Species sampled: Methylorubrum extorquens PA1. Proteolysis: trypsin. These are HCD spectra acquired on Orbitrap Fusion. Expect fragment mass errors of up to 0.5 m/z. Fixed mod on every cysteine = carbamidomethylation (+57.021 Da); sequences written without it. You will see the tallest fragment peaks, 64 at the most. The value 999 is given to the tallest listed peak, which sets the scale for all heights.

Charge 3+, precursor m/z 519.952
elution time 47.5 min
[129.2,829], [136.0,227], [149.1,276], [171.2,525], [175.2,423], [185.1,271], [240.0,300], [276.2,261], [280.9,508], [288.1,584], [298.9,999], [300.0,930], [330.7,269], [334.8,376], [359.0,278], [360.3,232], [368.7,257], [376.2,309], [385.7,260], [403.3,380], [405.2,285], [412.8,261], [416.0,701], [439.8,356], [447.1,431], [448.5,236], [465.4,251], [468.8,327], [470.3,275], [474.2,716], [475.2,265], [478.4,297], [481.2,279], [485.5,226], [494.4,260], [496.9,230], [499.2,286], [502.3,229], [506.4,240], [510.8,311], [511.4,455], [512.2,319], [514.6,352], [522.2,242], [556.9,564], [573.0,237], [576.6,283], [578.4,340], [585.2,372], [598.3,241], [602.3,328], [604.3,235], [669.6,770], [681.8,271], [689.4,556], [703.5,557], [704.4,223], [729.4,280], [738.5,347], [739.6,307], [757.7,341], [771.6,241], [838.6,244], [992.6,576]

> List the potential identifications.
RNDLVASVTQADIR, 99%

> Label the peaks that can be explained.
175.2: y1 | 288.1: y2 | 403.3: y3 | 474.2: y4 | 602.3: y5 | 703.5: y6 | 136.0: b2++ | 499.2: b4 | 598.3: b5 | 578.4: b11++ | 129.2: a1 | 481.2: y9++ or b4-H2O | 475.2: y4 13C | 704.4: y6 13C

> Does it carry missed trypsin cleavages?
Missed cleavages: 1; C-terminal to R1.

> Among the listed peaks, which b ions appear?
b2, b4, b5 and b11.